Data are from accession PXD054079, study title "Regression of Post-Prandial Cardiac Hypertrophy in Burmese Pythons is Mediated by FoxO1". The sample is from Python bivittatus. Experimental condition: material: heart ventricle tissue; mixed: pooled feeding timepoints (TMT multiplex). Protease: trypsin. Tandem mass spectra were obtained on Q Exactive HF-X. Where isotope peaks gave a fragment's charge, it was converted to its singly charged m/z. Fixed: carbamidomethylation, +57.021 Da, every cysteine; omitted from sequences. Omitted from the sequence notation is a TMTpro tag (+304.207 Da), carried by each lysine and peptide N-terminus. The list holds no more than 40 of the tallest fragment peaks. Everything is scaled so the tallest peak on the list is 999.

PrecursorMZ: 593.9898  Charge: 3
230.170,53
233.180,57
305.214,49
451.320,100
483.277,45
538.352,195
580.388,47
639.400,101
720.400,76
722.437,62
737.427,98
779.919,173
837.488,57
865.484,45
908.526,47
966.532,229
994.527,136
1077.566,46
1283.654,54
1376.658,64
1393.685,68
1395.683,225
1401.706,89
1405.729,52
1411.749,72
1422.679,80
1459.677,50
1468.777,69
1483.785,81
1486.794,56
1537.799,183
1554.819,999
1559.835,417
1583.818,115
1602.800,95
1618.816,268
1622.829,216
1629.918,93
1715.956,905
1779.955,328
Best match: RFEQEM[+15.9949]TSK
Assignment confidence: 90%
Formula: C64[13C]14H128N16[15N]4O24S
Monoisotopic mass: 1778.9482 Da
Matched intensity: 25%
Bond coverage: 6 of 8
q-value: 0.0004
Protein: non-specific serine/threonine protein kinase (SLK, A0A9F2WE87)
Position in protein: 895-903
Species: Python bivittatus
Precursor neutral mass: 1778.948 Da
Fragment annotation:
230.170,53 none
233.180,57 none
305.214,49 cleaved tag
451.320,100 y1+
483.277,45 none
538.352,195 y2+
580.388,47 a2+
639.400,101 y3+
720.400,76 b3-NH3+
722.437,62 y4-CH4SO+
737.427,98 b3+
779.919,173 none
837.488,57 a4+
865.484,45 b4+
908.526,47 none
966.532,229 a5+
994.527,136 b5+
1077.566,46 b6-CH4SO+
1283.654,54 none
1376.658,64 none
1393.685,68 none
1395.683,225 none
1401.706,89 none
1405.729,52 none
1411.749,72 none
1422.679,80 none
1459.677,50 none
1468.777,69 none
1483.785,81 none
1486.794,56 none
1537.799,183 none
1554.819,999 none
1559.835,417 none
1583.818,115 none
1602.800,95 none
1618.816,268 none
1622.829,216 none
1629.918,93 none
1715.956,905 none
1779.955,328 precursor+